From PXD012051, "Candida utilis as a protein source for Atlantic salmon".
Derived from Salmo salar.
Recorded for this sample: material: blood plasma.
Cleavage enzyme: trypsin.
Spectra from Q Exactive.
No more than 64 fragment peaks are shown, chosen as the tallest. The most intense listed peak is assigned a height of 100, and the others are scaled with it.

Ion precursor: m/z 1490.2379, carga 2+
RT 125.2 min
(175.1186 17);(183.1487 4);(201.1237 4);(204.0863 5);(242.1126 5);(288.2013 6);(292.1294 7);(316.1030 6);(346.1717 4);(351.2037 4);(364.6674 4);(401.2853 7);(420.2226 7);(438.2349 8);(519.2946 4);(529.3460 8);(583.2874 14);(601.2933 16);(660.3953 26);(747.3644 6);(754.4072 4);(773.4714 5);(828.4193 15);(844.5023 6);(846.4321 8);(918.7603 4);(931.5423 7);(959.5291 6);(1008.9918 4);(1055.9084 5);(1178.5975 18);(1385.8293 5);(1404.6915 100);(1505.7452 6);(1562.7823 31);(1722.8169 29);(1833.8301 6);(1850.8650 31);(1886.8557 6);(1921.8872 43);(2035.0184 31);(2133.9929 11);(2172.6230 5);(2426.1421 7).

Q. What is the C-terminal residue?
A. Arginine [R].

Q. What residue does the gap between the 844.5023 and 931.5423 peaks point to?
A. The difference is 87.0400, which corresponds to serine (S), residue mass 87.0320.

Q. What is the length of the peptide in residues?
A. Peptide length = 27 residues.

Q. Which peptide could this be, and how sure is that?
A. VSGPLTYQVLAQC(cam)GTPEC(cam)SSAIMQILR (0.99)

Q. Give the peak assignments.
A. 175.1186 -> y_1+; 242.1126 -> int(SGP); 288.2013 -> y_2+; 292.1294 -> int(YQ); 401.2853 -> y_3+; 529.3460 -> y_4+; 660.3953 -> y_5+; 773.4714 -> y_6+; 828.4193 -> b_8-H2O+; 844.5023 -> y_7+; 846.4321 -> b_8+; 931.5423 -> y_8+; 1008.9918 -> y_18-H2O++; 1178.5975 -> y_10+; 1404.6915 -> y_12+; 1505.7452 -> y_13+; 1562.7823 -> y_14+; 1722.8169 -> y_15+; 1833.8301 -> y_16-NH3+; 1850.8650 -> y_16+; 1921.8872 -> y_17+

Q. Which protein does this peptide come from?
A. Apolipoprotein B-100 (LOC123723740, A0A1S3M8S7), residues 359 to 385; the same sequence is also encoded elsewhere (other genes: 1).

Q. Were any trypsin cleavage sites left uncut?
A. None.

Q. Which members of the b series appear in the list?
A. b8.